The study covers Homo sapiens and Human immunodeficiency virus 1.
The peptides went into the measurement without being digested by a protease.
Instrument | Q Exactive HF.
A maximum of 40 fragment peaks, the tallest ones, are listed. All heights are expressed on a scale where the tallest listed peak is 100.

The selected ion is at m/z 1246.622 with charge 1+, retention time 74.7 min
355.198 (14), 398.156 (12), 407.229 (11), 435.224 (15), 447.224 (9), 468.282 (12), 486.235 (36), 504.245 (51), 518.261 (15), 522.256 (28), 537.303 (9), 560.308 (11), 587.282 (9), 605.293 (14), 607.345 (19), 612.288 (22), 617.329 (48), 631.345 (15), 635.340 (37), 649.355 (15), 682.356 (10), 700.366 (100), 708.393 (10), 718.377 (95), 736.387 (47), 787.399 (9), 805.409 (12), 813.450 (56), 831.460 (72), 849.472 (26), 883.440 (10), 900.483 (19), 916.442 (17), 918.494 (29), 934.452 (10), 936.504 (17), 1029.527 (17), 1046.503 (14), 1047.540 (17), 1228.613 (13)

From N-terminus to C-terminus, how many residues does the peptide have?
11 residues long.

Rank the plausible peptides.
SIYTGITLSEY (0.99)

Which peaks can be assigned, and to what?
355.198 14 unknown
398.156 12 y3
407.229 11 unknown
435.224 15 internal IYTG
447.224 9 unknown
468.282 12 unknown
486.235 36 unknown
504.245 51 b5-H2O
518.261 15 unknown
522.256 28 b5
537.303 9 unknown
560.308 11 unknown
587.282 9 unknown
605.293 14 unknown
607.345 19 a6
612.288 22 y5
617.329 48 b6-H2O
631.345 15 unknown
635.340 37 b6
649.355 15 unknown
682.356 10 unknown
700.366 100 unknown
708.393 10 a7
718.377 95 b7-H2O
736.387 47 b7
787.399 9 unknown
805.409 12 unknown
813.450 56 unknown
831.460 72 b8-H2O
849.472 26 b8
883.440 10 y8
900.483 19 unknown
916.442 17 unknown
918.494 29 b9-H2O
934.452 10 unknown
936.504 17 b9
1029.527 17 unknown
1046.503 14 y9
1047.540 17 b10-H2O
1228.613 13 precursor-H2O

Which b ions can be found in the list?
b5, b6, b7, b8 and b9.